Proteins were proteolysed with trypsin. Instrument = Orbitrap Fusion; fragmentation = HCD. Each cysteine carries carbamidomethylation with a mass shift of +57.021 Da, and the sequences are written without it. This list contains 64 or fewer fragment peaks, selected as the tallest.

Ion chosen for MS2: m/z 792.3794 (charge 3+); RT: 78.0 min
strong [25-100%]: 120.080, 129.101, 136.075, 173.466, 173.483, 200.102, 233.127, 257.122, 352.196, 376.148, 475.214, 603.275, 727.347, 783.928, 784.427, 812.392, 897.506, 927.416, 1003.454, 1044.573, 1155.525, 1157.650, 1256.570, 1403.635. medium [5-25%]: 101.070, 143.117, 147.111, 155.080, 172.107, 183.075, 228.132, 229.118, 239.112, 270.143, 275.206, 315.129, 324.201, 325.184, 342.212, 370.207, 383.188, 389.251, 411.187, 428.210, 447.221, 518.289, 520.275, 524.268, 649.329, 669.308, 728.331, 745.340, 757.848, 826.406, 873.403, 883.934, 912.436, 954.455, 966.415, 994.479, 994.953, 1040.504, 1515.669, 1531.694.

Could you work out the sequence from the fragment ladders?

The neutral mass calculated from the precursor m/z 792.3794 and charge 3+ is 2374.116 Da.

Start at 19.018 (water plus a proton) and follow the y series from the C-terminus:
y1 147.111: +128.093 = K
y2 275.206: +128.095 = K
y3 389.251: +114.045 = N
y4 518.289: +129.038 = E
y5 649.329: +131.040 = M
y6 812.392: +163.063 = Y
y7 927.416: +115.024 = D
y8 1040.504: +113.088 = L/I
y9 1155.525: +115.021 = D
y10 1256.570: +101.045 = T
y11 1403.635: +147.065 = F
y12 1531.694: +128.059 = Q
Whole peptide (MH+) minus the last y ion: 843.43 = a stretch that the mass alone does not identify

b ions read from the N-terminal end; the starting point is a proton (1.007):
b2 200.102: +199.095 = a gap that may be A + Q (this step gives no order)
b3 257.122: +57.020 = G
b4 370.207: +113.085 = L/I
b ion 745.340: +375.133 = a stretch that the mass alone does not identify

Across the two ladders, b 745.340 to the complement of y 1531.694: 99.10 = V

What the steps support is <199.095>GL<375.133>VQFTDLDYMENKK; they leave the rest open. Any L could be I.

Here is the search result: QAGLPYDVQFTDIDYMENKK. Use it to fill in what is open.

- QA: calculated 199.096, observed 199.095
- PYD: calculated 375.143, observed 375.133
The peptide's calculated mass is 2374.115 Da.

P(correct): 99%
Fragment annotation:
internal-PYD: 376.148
y16 2+: 1003.454
y10: 1256.570
y11: 1403.635
F immonium: 120.080
y7: 927.416
b2: 200.102
Y immonium: 136.075
b3: 257.122
y6: 812.392
y9: 1155.525
internal-PYDVQ: 603.275
internal-PYDV: 475.214
b4-H2O: 352.196
y1-H2O: 129.101
y12: 1531.694
b4: 370.207
y8: 1040.504
b8-H2O: 826.406
b9-H2O: 954.455
a4: 342.212
internal-VQ: 228.132
a2: 172.107
a1: 101.070
y1: 147.111
b2-NH3: 183.075
y16-NH3 2+: 994.953
y14 2+: 873.403
y3: 389.251
y5: 649.329
b3-H2O: 239.112
y12-NH3 2+: 757.848
y4: 518.289
b7: 745.340
y2: 275.206
internal-DI: 229.118